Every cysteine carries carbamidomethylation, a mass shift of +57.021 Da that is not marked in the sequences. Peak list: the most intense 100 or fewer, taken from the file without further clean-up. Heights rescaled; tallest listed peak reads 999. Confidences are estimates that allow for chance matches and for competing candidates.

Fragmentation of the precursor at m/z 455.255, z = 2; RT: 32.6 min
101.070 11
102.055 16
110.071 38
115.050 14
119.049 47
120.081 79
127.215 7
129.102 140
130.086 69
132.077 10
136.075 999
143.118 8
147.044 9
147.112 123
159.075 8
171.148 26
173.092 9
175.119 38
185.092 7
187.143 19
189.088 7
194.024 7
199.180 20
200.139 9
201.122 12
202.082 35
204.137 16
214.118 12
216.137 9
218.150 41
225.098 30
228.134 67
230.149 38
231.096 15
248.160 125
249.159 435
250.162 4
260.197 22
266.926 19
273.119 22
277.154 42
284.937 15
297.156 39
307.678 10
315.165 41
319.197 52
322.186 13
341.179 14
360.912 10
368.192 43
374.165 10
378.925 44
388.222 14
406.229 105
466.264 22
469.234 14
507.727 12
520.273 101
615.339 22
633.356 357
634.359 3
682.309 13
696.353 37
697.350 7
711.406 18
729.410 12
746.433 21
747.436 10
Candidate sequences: {"YILNSATK": "99%"}
Calculated monoisotopic mass: 908.4967 Da
Bonds covered: 7 of 7
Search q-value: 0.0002
Order taken from the database: none
Ions assigned: y1-H2O at 129.10, y1-NH3 at 130.09, immonium Y at 136.08, y1 at 147.11, internal SA at 159.08, internal AT at 173.09, internal LN-CO at 200.14, internal NS at 202.08, internal LN at 228.13, y2-H2O at 230.15, y2 at 248.16, a2 at 249.16, a2 isotope at 250.16, internal NSA at 273.12, b2 at 277.15, internal LNS-H2O at 297.16, internal LNS at 315.17, y3 at 319.20, internal NSAT at 374.17, y4-H2O at 388.22, y4 at 406.23, y5 at 520.27, y6-H2O at 615.34, y6 at 633.36, y6 isotope at 634.36, y7-NH3 at 729.41, y7 at 746.43, y7 isotope at 747.44

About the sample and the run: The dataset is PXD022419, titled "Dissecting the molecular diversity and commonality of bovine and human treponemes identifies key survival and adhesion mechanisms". Conditions of this sample: material: cell pellet. enzyme=trypsin. Spectra were acquired on Q Exactive.